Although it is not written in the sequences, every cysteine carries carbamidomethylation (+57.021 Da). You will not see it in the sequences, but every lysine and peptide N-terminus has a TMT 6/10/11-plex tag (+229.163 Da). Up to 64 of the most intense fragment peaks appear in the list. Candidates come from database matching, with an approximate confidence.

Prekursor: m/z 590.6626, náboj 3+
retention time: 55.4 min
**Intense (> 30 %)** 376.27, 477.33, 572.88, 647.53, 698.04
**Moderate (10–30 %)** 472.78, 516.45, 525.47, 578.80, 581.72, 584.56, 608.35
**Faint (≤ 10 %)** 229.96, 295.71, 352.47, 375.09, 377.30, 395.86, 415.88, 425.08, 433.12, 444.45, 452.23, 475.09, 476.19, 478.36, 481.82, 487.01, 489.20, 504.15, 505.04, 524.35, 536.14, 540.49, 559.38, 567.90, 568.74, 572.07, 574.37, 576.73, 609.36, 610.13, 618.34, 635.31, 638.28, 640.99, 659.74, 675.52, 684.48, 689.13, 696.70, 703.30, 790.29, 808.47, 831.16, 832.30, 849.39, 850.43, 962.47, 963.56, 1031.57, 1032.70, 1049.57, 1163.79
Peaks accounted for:
- 376.27: y1
- 377.30: y1 iso1
- 395.86: y5-18^2
- 472.78: b6-18^2
- 477.33: y2
- 478.36: y2 iso1
- 481.82: b6^2
- 516.45: b7-18^2
- 525.47: b7^2
- 572.88: b8-18^2
- 581.72: b8^2
- 584.56: prec-18^3
- 608.35: y3
- 609.36: y3 iso1
- 640.99: y9^2
- 647.53: b9^2
- 698.04: b10^2
- 808.47: y5
- 849.39: b5
- 850.43: b5 iso1
- 962.47: b6
- 963.56: b6 iso1
- 1031.57: b7-18
- 1032.70: b7-18 iso1
- 1049.57: b7
Plausible peptides:
* YPEETLSLMTK | almost certain, 99%
Chemical formula: C74[13C]8H134N14[15N]2O24S
Calculated mass: 1768.9687 Da
Explained intensity: 80%
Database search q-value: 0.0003
Protein match: DNA-dependent protein kinase catalytic subunit (PRKDC, P78527)
Location: 3475-3485
Order taken from the database: Y1-P2, E3-T5

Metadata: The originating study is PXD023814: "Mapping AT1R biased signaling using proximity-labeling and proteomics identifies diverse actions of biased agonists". This sample is of Homo sapiens origin. The sample: material: cells (streptavidin-enriched proximity-labeled proteins); genotype: doxycycline-inducible AT1R-APEX overexpression; extract: biotin-streptavidin enrichment; method: TMT multiplexed labeling, Orbitrap. Protease used: trypsin. Fragmented using CID. Expect fragment mass errors of up to 0.5 m/z.